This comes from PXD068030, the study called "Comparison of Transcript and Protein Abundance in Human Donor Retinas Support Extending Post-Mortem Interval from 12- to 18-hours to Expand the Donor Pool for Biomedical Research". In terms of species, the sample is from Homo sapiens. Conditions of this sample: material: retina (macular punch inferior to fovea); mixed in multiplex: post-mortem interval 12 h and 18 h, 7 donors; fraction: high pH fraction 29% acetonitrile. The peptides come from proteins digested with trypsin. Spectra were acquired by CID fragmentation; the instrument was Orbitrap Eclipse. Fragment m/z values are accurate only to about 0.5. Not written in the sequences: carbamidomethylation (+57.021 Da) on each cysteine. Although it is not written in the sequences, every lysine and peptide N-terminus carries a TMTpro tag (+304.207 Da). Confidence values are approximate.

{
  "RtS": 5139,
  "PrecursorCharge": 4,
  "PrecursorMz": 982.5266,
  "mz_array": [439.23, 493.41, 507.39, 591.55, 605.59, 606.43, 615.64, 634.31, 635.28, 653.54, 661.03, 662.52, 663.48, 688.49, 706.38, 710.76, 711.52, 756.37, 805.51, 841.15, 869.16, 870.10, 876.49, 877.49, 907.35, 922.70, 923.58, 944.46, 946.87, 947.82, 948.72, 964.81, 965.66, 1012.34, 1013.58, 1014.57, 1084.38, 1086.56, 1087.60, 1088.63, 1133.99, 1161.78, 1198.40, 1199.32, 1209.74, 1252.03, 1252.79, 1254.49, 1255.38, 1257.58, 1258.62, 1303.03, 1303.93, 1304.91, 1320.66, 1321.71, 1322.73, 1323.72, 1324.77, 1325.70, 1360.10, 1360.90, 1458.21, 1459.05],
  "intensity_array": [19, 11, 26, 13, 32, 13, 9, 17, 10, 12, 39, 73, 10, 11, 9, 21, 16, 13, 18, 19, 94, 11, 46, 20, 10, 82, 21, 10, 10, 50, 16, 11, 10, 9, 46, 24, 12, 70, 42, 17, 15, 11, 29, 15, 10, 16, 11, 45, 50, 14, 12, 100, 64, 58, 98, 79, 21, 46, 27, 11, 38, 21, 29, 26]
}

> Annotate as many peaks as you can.
1086.56: y10, 1320.66: y12, 661.03: y12++, 1303.03: y23++, 869.16: y23+++, 1360.10: y24++, 706.38: b3, 805.51: b4, 876.49: b5, 1013.58: b6, 507.39: b6++, 1209.74: b8, 605.59: b8++, 1323.72: b9, 662.52: b9++, 841.15: b12++, 922.70: b13++, 1084.38: b16++, 1198.40: b18++, 947.82: b22+++, 1254.49: y22++ or b19++, 877.49: b5 iso1, 1014.57: b6 iso1, 1087.60: y10 iso1, 1321.71: y12 iso1, 1324.77: b9 iso1

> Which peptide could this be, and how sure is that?
  QCIVAHPVNPPYYIPLVELVPHPETAPTTVDR [confident]

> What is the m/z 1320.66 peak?
m/z: 1320.66 | Ion: y12 | Description: the last 12 residues (PHPETAPTTVDR), charge 1+

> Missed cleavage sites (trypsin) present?
Zero.